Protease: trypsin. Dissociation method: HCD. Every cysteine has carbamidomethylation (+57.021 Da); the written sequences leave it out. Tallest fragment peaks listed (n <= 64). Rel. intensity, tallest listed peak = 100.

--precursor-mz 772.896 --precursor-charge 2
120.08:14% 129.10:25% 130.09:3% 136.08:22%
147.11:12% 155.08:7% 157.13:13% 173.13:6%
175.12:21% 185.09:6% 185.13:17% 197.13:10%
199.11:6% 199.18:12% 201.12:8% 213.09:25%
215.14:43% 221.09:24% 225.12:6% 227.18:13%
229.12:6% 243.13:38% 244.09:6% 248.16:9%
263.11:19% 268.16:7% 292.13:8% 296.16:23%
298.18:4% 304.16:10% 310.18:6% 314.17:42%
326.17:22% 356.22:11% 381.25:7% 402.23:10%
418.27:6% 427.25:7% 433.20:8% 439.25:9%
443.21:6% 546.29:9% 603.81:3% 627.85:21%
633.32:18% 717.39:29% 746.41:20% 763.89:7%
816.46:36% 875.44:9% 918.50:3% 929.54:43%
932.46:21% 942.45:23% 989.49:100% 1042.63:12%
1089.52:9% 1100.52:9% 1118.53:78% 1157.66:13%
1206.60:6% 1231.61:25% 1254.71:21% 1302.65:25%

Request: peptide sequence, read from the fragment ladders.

The 2+ precursor at m/z 772.896 corresponds to a neutral mass of 1543.777 Da.

y ions: C-terminus first, starting mass water plus a proton (19.018):
y1 175.12: +156.10 = R
y2 304.16: +129.04 = E
y3 433.20: +129.04 = E
y4 546.29: +113.09 = L/I
y5 633.32: +87.03 = S
y6 746.41: +113.09 = L/I
y8 932.46: +186.05 = a gap, perhaps A + D, or E + G
y9 989.49: +57.03 = G
y10 1118.53: +129.04 = E
y11 1231.61: +113.08 = L/I
y12 1302.65: +71.04 = A
Delta mass, final y ion to intact peptide (MH+): 242.13 = a gap, perhaps E + L/I, or K + N

Reading from the N-terminal end, the b series starts at a proton (1.007):
b2 243.13: +242.12 = a gap, perhaps E + L/I, or K + N
b3 314.17: +71.04 = A

Combined: <242.12>ALEG<186.05>LSLEER. These steps give only the mass of each gap. L = Leu or Ile.

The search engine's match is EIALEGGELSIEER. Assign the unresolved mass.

Gap 242.12 -> EI (242.127)
Gap 186.05 -> GE (186.064)
Peptide mass: 1543.773 Da (calculated).

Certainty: very high
Peak identities: 157.13 -> IA-CO internal; 173.13 -> LS-CO internal; 175.12 -> y_1+; 185.13 -> IA internal; 201.12 -> LS internal; 215.14 -> a_2+; 225.12 -> b_2-H2O+; 243.13 -> b_2+; 244.09 -> EGG internal; 296.16 -> b_3-H2O+; 304.16 -> y_2+; 314.17 -> b_3+; 433.20 -> y_3+; 546.29 -> y_4+; 633.32 -> y_5+; 746.41 -> y_6+; 763.89 -> p-H2O++; 932.46 -> y_8+; 989.49 -> y_9+; 1100.52 -> y_10-H2O+; 1118.53 -> y_10+; 1231.61 -> y_11+; 1302.65 -> y_12+
Another precursor seems to contribute: YGAPDILVNNAGITK/2 at m/z 773.42, with 147.11 -> y_1+; 221.09 -> b_2+; 248.16 -> y_2+; 292.13 -> b_3+; 418.27 -> y_4+; 717.39 -> y_7+; 816.46 -> y_8+; 929.54 -> y_9+; 1254.71 -> y_12+